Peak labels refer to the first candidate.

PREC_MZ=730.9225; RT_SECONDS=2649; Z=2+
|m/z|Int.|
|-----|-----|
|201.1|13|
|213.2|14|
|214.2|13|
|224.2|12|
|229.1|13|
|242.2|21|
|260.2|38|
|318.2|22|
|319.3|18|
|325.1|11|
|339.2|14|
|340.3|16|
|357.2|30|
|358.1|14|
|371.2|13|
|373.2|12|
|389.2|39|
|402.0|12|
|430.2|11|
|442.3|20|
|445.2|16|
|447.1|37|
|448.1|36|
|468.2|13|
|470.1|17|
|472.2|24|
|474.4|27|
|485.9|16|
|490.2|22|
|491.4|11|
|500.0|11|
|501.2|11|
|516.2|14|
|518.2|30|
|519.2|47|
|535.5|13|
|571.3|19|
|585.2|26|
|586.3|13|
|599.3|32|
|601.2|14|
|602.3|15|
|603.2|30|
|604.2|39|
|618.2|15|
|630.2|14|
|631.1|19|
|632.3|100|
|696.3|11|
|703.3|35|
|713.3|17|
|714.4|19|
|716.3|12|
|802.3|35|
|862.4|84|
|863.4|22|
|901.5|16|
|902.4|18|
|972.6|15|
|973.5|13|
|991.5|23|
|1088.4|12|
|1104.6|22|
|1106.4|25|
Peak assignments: 260.2 [y2 +LK]; 373.2 [y3 +L]; 474.4 [y4 +T]; 602.3 [y5 +Q]; 862.4 [y7 +PY]; 991.5 [y8 +E]; 1104.6 [y9 +L]; 242.2 [b2 +KI]; 357.2 [b3 +D]; 599.3 [b5 +LE]; 696.3 [b6 +P]; 224.2 [b2-H2O]; 339.2 [b3-H2O]; 340.3 [b3-NH3]; 442.3 [a4]; 571.3 [a5]; 863.4 [y7 isotope]
Putative peptide: KIDLEPYQTLLK
ID confidence: secure
Modified residues: none
Elemental formula: C68H113N15O20
Precursor mass error: +1.2 ppm
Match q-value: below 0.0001
Organism: Bacillus subtilis
Precursor neutral mass: 1459.830 Da
Order not fixed by the main ion series: K1-I2, L11-K12

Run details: The material is from Bacillus subtilis subsp. subtilis NCIB 3610 = ATCC 6051 = DSM 10. Enzyme: trypsin. Dissociation method: HCD. MS2 resolution: low (0.5 m/z tolerance).